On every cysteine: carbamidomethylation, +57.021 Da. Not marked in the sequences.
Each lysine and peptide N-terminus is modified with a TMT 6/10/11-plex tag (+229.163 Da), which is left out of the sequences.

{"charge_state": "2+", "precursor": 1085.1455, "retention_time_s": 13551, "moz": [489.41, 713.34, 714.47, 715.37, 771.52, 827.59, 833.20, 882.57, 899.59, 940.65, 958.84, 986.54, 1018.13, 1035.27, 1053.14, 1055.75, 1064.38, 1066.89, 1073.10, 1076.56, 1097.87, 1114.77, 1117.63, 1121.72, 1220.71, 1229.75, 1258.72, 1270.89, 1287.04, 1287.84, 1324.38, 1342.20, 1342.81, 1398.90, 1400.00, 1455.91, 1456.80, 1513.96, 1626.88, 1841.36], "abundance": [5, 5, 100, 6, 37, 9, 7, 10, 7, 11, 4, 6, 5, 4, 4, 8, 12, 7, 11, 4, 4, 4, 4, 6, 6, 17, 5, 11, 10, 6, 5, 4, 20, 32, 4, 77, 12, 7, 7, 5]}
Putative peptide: VTILN[+0.9840]GASQDLIPQLK (confidence 99%)
Intensity explained: 76%
Bonds covered: 10 of 15
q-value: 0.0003
From protein: Catechol O-methyltransferase (Comt, P22734)
Location: 155-170
Protein's organism: Rattus norvegicus
Observed mass: 2168.276 Da
Order not fixed by the main ion series: V1-I3, G6-A7, P13-Q14, L15-K16
Annotation: 489.41 is y2; 714.47 is y4; 715.37 is y4+i; 771.52 is b5; 827.59 is y5; 882.57 is b7-NH3; 899.59 is b7; 940.65 is y6; 986.54 is b8; 1055.75 is y7; 1114.77 is b9; 1229.75 is b10; 1270.89 is y9; 1342.81 is b11; 1398.90 is y11; 1400.00 is y11+i; 1455.91 is b12; 1456.80 is b12+i; 1513.96 is y12; 1626.88 is y13

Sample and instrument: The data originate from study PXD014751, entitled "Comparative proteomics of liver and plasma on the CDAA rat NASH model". Taxon: Rattus norvegicus. Digested with trypsin. The peptide ions were fragmented by CID; the mass spectrometer was Orbitrap Fusion Lumos. Fragment masses are of low resolution, good to about 0.5 m/z.